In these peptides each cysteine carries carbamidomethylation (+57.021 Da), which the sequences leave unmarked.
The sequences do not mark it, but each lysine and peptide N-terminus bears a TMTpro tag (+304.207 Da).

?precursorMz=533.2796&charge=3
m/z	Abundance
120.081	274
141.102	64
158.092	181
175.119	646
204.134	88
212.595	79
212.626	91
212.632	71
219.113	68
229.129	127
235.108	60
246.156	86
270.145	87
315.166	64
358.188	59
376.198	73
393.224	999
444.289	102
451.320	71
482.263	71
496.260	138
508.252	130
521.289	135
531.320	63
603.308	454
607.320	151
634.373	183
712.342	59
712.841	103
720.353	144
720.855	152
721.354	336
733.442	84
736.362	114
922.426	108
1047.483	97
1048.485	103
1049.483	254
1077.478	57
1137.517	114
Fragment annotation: 175.119 (y1), 246.156 (y2), 393.224 (y3), 508.252 (y4), 607.320 (y5), 736.362 (y6), 922.426 (y8), 1137.517 (y10), 496.260 (b6++), 603.308 (b8++), 158.092 (y1-NH3), 229.129 (y2-NH3), 376.198 (y3-NH3), 531.320 (b2-NH3), 219.113 (int FA), 120.081 (imm. F)
Possible peptides:
#1 RSQGEEVDFAR | 0.99
Mods: only the fixed ones; Molecular formula: C61[13C]7H109N19[15N]2O23; Monoisotopic mass: 1596.8181 Da; Matched intensity: 59%; Backbone bonds with an ion: 8 of 10; Source protein: N(G),N(G)-dimethylarginine dimethylaminohydrolase 1 (Ddah1, O08557); Protein positions: 32-42; Organism: Rattus norvegicus; Observed mass: 1596.817 Da; Order not shown by the fragments: S2-Q3, G4-E5

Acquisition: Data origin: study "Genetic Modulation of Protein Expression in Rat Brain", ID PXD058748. The material is from Rattus norvegicus. Experimental condition: material: whole brain. The peptides result from digestion with trypsin. Which instrument and fragmentation? Orbitrap Fusion and HCD.